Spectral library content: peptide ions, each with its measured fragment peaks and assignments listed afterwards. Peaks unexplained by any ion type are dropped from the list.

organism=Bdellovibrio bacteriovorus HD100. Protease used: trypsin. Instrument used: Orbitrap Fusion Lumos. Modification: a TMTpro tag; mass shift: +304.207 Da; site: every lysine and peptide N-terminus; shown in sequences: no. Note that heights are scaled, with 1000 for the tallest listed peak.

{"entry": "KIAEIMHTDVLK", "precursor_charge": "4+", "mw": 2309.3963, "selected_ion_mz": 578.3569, "m_z": [110.071, 217.082, 239.113, 269.106, 305.214, 316.151, 336.130, 354.141, 369.262, 425.805, 451.320, 461.323, 477.959, 478.294, 499.803, 525.844, 549.984, 564.404, 574.103, 582.386, 647.906, 663.472, 778.499, 815.472, 824.474, 879.546, 998.587, 1016.604, 1050.679, 1163.762, 1294.809], "relInt": [462, 35, 48, 35, 86, 36, 33, 87, 73, 62, 653, 141, 64, 64, 106, 950, 598, 553, 156, 1000, 836, 242, 281, 20, 86, 248, 55, 55, 30, 44, 32], "label": ["imm(H)", "internal-TD", "internal-HT", "internal-MH", "intact tag", "internal-TDV", "internal-HTD-H2O", "internal-HTD", "b1 2+", "b2 2+", "y1", "b3 2+", "b7 3+", "b7 3+ isotope", "y6-H2O 2+", "b4 2+", "b9 3+", "y2", "parent-NH3 4+", "b5 2+", "b6 2+", "y3", "y4", "b9-H2O 2+", "b9 2+", "y5", "y6-H2O", "y6", "b4", "b5", "b6"]}
ID confidence: almost certain, 99%

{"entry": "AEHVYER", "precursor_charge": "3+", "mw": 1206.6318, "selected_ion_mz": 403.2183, "m_z": [110.071, 175.119, 209.139, 237.134, 263.139, 265.118, 267.108, 287.135, 293.113, 304.161, 305.215, 312.675, 321.680, 348.257, 352.179, 371.215, 376.252, 407.696, 450.197, 467.224, 477.300, 505.294, 549.264, 566.293, 614.359, 642.353, 686.324, 703.352, 814.381, 832.394], "relInt": [629, 249, 55, 35, 34, 55, 41, 79, 67, 87, 85, 30, 350, 61, 136, 32, 359, 37, 89, 713, 181, 1000, 29, 666, 64, 131, 21, 182, 32, 120], "label": ["imm(H)", "y1", "internal-HV-CO", "internal-HV", "internal-VY", "internal-YE-CO", "internal-EH", "y2-NH3", "internal-YE", "y2", "intact tag", "b3-H2O 2+", "b3 2+", "a1", "y5 2+", "b4 2+", "b1", "y6-H2O 2+", "y3-NH3", "y3", "a2", "b2", "y4-NH3", "y4", "a3", "b3", "y5-NH3", "y5", "y6-H2O", "y6"]}
ID confidence: almost certain, 99%

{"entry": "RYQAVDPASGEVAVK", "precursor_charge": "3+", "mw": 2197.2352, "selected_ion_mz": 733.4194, "m_z": [274.103, 286.140, 305.214, 412.243, 442.193, 451.319, 519.288, 541.260, 550.388, 567.814, 603.332, 621.426, 646.849, 675.361, 720.493, 739.880, 789.413, 806.449, 824.932, 906.552, 993.592, 1020.546, 1037.569, 1161.678, 1205.663, 1478.752], "relInt": [25, 28, 24, 28, 31, 260, 1000, 30, 194, 28, 61, 276, 52, 81, 85, 311, 121, 25, 91, 50, 57, 79, 262, 124, 24, 45], "label": ["internal-SGE", "internal-AVD", "intact tag", "b4 2+", "internal-PASGE", "y1", "b6 2+", "internal-PASGEV", "y2", "b7 2+", "b8 2+", "y3", "b9 2+", "b10 2+", "y4", "b11 2+", "b12 2+", "b4-NH3", "b13 2+", "y6", "y7", "b6-NH3", "b6", "y9", "b8", "b11"]}
ID confidence: almost certain, 99%

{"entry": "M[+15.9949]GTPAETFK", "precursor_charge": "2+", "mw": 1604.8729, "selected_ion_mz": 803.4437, "m_z": [305.214, 445.273, 451.320, 452.249, 509.272, 546.321, 582.324, 598.388, 610.319, 699.436, 714.411, 771.444, 778.408, 794.433, 828.480, 843.451, 899.515, 907.450, 944.500, 978.562, 996.568, 1008.500, 1080.588, 1091.566, 1097.618, 1136.622, 1154.637], "relInt": [51, 30, 140, 51, 30, 167, 36, 98, 124, 135, 35, 1000, 18, 19, 58, 74, 17, 40, 45, 19, 370, 30, 22, 38, 21, 14, 91], "label": ["intact tag", "b2-CH4SO", "y1", "b1", "b2", "b3-CH4SO", "a3", "y2", "b3", "y3", "b5-CH4SO", "parent-CH4SO 2+", "b5", "parent-H2O 2+", "y4", "b6-CH4SO", "y5", "b6", "b7-CH4SO", "y6-H2O", "y6", "b7", "y7-NH3", "b8-CH4SO", "y7", "y8-H2O", "y8"]}
ID confidence: almost certain, 99%

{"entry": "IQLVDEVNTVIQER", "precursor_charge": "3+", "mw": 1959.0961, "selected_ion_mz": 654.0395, "m_z": [175.118, 183.112, 201.123, 215.102, 216.097, 217.081, 245.076, 297.154, 304.160, 305.212, 315.165, 328.186, 344.144, 390.303, 415.193, 418.297, 432.218, 518.362, 528.277, 545.302, 546.355, 631.443, 642.413, 644.370, 659.439, 727.409, 730.513, 745.418, 758.507, 841.448, 842.435, 859.459, 873.532, 940.516, 941.501, 958.527, 974.583, 1002.575, 1069.557, 1087.566, 1101.646, 1184.579, 1185.574, 1202.596, 1284.649, 1301.671], "relInt": [98, 27, 29, 43, 43, 33, 207, 49, 60, 44, 55, 47, 60, 63, 45, 364, 154, 36, 36, 423, 1000, 85, 47, 274, 1000, 23, 36, 264, 285, 121, 175, 727, 326, 34, 62, 140, 42, 386, 49, 81, 58, 49, 97, 221, 23, 26], "label": ["y1", "internal-TV-H2O", "internal-TV", "internal-VD", "internal-NT", "internal-DE-CO", "internal-DE", "internal-VNT-H2O", "y2", "intact tag", "internal-VNT", "internal-LVD", "internal-VDE", "a1", "y3-NH3", "b1", "y3", "a2", "y4-NH3", "y4", "b2", "a3", "b3-NH3", "y5", "b3", "y6-H2O", "a4", "y6", "b4", "y7-H2O", "y7-NH3", "y7", "b5", "y8-H2O", "y8-NH3", "y8", "a6", "b6", "y9-H2O", "y9", "b7", "y10-H2O", "y10-NH3", "y10", "y11-NH3", "y11"]}
ID confidence: almost certain, 99%